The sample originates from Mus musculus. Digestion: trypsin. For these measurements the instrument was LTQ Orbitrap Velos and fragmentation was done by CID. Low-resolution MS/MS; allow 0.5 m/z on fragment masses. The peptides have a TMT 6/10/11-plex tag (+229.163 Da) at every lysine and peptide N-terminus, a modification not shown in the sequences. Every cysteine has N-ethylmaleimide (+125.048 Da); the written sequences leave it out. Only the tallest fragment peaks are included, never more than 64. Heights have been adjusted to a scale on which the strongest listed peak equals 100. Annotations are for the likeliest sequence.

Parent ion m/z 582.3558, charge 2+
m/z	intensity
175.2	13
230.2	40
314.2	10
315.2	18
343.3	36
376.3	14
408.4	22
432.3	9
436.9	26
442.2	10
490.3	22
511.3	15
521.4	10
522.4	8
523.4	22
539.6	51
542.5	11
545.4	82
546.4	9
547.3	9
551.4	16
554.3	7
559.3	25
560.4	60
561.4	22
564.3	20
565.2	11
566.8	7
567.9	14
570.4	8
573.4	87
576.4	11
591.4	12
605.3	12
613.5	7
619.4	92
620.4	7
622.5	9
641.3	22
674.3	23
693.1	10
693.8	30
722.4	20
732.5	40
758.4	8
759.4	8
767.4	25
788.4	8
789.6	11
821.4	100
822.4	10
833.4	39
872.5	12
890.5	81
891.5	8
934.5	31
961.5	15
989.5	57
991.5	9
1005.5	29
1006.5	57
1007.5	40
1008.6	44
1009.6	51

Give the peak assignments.
175.2 → y1 +R
432.3 → y4 +TGV
545.4 → y5 +L
674.3 → y6 +E
821.4 → y7 +F
343.3 → b1 +L
490.3 → b2 +F
619.4 → b3 +E
732.5 → b4 +L
833.4 → b5 +T
890.5 → b6 +G
989.5 → b7 +V
314.2 → y3-NH3
872.5 → b6-H2O
315.2 → a1
591.4 → a3
961.5 → a7
573.4 → prec-H2O(2+)
546.4 → y5 M+1
620.4 → b3 M+1
822.4 → y7 M+1
891.5 → b6 M+1

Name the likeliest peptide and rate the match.
LFELTGVR
Probability: 0.99
Also possible: none found